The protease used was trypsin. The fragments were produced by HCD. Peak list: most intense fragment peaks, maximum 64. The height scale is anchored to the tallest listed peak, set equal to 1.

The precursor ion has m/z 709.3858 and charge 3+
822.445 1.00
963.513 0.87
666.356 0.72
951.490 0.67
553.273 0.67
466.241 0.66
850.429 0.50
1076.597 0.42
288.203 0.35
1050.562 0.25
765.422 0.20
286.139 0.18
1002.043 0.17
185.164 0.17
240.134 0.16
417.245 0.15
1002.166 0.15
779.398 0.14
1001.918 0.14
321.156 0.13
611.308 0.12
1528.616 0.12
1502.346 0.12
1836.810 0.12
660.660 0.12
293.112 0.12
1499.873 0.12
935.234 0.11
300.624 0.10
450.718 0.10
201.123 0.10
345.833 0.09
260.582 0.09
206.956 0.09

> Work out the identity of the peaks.
y4 at 466.241, y5 +S at 553.273, y6 +L at 666.356, y7 +V at 765.422, y8 +G at 822.445, y9 +E at 951.490, y10 +V at 1050.562, b2 +[-17.0265]-QK at 240.134, b7 at 779.398, b8 +A at 850.429, b9 +I at 963.513, b10 +L at 1076.597, y2-NH3 at 321.156, int(LS) at 201.123, int(VEG) at 286.139

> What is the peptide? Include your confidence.
[-17.0265]-QKPEELAAILVEGVLSGAYR
Confidence: 0.99
Alternatives: n/a

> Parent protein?
Probable cytosol aminopeptidase (pepA, Q8KD74), residues 119 to 138.

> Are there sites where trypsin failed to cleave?
It has none.

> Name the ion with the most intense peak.
mz=822.445; ion=y8; description=the last 8 residues (GVLSGAYR), charge 1+